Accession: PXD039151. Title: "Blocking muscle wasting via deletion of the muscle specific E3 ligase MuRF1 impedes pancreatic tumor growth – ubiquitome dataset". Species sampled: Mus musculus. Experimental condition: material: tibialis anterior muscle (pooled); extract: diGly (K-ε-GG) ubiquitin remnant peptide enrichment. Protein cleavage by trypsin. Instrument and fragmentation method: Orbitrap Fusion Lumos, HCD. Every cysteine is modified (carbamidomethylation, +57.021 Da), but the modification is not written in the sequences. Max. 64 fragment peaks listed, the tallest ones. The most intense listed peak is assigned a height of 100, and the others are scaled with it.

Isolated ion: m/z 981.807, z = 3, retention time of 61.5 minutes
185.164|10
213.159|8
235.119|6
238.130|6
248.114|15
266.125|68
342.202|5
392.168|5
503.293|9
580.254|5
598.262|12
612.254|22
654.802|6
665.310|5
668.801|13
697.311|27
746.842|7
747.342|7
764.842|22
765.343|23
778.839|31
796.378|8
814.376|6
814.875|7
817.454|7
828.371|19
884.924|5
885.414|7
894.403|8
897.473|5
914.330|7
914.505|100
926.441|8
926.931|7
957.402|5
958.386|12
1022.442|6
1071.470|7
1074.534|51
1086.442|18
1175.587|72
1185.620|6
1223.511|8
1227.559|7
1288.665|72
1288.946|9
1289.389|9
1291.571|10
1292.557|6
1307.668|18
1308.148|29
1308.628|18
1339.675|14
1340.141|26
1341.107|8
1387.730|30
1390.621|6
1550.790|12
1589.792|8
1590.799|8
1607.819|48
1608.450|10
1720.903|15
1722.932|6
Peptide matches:
1. AGHPFM[+15.9949]WNEHLGYVLTCPSNLGTGLR	99%
Calculated mass: 2942.3956 Da | Bonds covered: 13 of 25 | Source protein: Creatine kinase M-type (Ckm, P07310) | Protein positions: 267-292 | Precursor neutral mass: 2942.399 Da | Order taken from the database: A1-H3, P4-N8, S19-L21, G22-R26
What each peak is:
| m/z | ion |
|---|---|
| 914.505 | y9+ |
| 1175.587 | y11+ |
| 1288.665 | y12+ |
| 266.125 | b3+ |
| 1074.534 | y10+ |
| 1607.819 | y15+ |
| 778.839 | b13++ |
| 1387.730 | y13+ |
| 697.311 | b12++ |
| 612.254 | b10++ |
| 828.371 | b14++ |
| 1086.442 | b9+ |
| 1720.903 | y16+ |
| 248.114 | b3-H2O+ |
| 668.801 | b11++ |
| 1550.790 | y14+ |
| 1291.571 | b23-NH3++ |
| 185.164 | internal VL-CO |
| 503.293 | y5+ |
| 1590.799 | y15-NH3+ |
| 1589.792 | y15-H2O+ |
| 213.159 | internal VL |
| 926.441 | b16-H2O++ |
| 1223.511 | b10+ |
| 817.454 | y8+ |
| 926.931 | b16-NH3++ |
| 238.130 | a3+ |
| 235.119 | internal HP |
| 1022.442 | b9-CH4SO+ |
| 884.924 | b15++ |
| 957.402 | b8+ |
| 897.473 | y9-NH3+ |